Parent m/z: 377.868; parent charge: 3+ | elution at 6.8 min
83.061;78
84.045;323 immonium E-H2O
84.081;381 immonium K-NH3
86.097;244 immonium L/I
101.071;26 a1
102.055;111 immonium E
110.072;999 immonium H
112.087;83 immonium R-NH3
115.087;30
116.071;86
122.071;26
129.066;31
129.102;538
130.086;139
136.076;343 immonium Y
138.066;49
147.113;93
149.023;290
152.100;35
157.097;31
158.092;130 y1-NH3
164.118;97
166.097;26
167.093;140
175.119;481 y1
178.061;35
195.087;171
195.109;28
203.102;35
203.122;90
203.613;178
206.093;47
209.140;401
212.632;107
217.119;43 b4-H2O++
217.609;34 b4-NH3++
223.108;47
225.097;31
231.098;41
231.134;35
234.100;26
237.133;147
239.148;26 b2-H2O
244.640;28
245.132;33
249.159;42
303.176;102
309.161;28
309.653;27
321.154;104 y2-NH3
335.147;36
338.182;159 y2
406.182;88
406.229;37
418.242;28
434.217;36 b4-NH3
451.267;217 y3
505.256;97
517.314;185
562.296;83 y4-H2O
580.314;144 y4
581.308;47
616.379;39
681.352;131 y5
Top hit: QKGHTEIYR [75%]; QKGHTELYR [20%]
The sequence fits with Ile and with Leu.
Precursor neutral mass: 1130.582 Da

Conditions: Sampled organism(s): Hyphomicrobium sp. MC8b. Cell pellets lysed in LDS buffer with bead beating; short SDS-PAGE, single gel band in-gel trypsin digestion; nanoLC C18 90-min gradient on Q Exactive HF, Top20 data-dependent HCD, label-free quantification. Sample details: strain: MC8b; material: cells; medium: mineral minimal medium; time: exponential phase; genome: PRJEB40967. The enzyme used for digestion was trypsin. The mass spectrometer was Q Exactive HF.